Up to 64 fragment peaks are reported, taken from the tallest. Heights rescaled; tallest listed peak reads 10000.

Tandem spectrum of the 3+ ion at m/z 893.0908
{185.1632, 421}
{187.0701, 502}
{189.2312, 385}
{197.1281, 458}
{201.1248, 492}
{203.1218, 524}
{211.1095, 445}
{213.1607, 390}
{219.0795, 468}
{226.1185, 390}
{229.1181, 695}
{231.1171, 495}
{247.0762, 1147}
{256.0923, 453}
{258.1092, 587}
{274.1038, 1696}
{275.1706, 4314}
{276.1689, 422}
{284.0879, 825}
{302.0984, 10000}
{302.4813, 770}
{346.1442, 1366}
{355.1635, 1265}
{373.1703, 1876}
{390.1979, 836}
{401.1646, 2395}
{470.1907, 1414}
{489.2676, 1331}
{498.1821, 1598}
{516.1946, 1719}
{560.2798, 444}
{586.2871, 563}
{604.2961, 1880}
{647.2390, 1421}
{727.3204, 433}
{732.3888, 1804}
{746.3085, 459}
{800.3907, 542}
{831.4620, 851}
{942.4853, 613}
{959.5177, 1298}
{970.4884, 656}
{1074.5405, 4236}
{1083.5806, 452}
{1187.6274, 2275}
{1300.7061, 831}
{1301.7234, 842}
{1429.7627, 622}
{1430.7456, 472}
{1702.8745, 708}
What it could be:
* N[Deamidated]GEVDMVETGSQELIDQVKDVDGAK, probability 98%
Mods: deamidation on N1; Monoisotopic mass: 2676.2436 Da; Error: +2.6 ppm; Intensity explained: 82%; Backbone bonds with an ion: 16 of 24
Assignments: GE internal 187.0701, y2-NH3 201.1248, MV-CO internal 203.1218, EV-H2O internal 211.1095, DM-CO internal 219.0795, EV internal 229.1181, MV internal 231.1171, DM internal 247.0762, QE internal 258.1092, a3 274.1038, y3 275.1706, b3-H2O 284.0879, b3 302.0984, VDM internal 346.1442, y4-NH3 373.1703, y4 390.1979, b4 401.1646, y5 489.2676, b5-H2O 498.1821, b5 516.1946, y6-H2O 586.2871, y6 604.2961, b6 647.2390, y7 732.3888, b7 746.3085, y8 831.4620, y9-NH3 942.4853, y9 959.5177, y10 1074.5405, y11 1187.6274, y12 1300.7061, y13 1429.7627

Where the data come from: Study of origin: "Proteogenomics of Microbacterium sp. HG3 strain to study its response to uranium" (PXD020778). The sample was prepared from Microbacterium sp. The sample: strain: HG3. Cleaved with trypsin. For these measurements the instrument was Q Exactive HF.